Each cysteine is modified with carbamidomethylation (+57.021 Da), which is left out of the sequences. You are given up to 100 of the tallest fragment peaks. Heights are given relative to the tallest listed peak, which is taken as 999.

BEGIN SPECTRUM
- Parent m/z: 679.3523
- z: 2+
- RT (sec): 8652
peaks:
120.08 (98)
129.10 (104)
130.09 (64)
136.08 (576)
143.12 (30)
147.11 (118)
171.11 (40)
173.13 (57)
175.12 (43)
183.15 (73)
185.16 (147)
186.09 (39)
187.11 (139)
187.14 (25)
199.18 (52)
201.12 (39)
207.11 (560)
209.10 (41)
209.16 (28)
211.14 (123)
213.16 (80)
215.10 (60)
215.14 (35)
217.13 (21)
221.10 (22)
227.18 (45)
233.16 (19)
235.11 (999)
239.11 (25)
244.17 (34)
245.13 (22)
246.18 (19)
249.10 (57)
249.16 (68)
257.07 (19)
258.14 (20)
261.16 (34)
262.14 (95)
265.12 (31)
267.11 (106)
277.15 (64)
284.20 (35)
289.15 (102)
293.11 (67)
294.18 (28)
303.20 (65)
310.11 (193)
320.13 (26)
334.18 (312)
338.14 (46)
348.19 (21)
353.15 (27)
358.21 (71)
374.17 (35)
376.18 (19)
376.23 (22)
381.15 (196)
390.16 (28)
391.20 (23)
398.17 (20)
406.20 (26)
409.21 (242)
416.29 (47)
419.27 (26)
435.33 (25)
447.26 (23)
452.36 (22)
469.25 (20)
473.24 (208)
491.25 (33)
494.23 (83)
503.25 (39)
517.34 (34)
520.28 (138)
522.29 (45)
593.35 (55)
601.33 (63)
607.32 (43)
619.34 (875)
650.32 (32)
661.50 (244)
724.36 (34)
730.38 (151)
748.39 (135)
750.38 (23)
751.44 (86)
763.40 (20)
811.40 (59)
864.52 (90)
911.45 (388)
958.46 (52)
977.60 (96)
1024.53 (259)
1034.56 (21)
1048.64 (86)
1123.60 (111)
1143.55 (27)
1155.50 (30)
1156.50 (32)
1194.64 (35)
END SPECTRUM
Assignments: 235.11 -> b2; 619.34 -> y5; 136.08 -> imm. Y; 207.11 -> a2; 911.45 -> y7; 334.18 -> b3; 1024.53 -> y8; 409.21 -> y3; 473.24 -> PLFD internal; 730.38 -> y6-H2O; 185.16 -> VL-CO internal; 748.39 -> y6; 211.14 -> PL internal; 147.11 -> y1; 1123.60 -> y9; 129.10 -> y1-H2O; 120.08 -> imm. F; 262.14 -> y2; 213.16 -> VL internal; 183.15 -> PL-CO internal; 358.21 -> PLF internal; 249.16 -> LY-CO internal; 293.11 -> YQ(deam) internal; 130.09 -> y1-NH3; 277.15 -> LY internal; 601.33 -> y5-H2O; 522.29 -> y4; 171.11 -> AV internal; 503.25 -> LYQ(deam)P internal; 1194.64 -> y10; 284.20 -> AVL internal; 265.12 -> YQ(deam)-CO internal; 143.12 -> AV-CO internal; 406.20 -> LYQ(deam) internal; 419.27 -> a4; 447.26 -> b4; 391.20 -> y3-H2O
Assignment: YAVLYQ(deam)PLFDK
Reliability: firm
Other contenders: none close
Elemental formula: C67H96N12O18
Error: -4.8 ppm
From protein: Nucleosome assembly protein 1-like 1 (NAP1L1, P55209)
Residues: 106-116

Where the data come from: Sample origin: Homo sapiens. Experimental condition: run type: fraction series; strain: HEK293; material: cells; dose: 250 µg peptide; fraction: 04. Protease used: trypsin. Fragmentation type: HCD.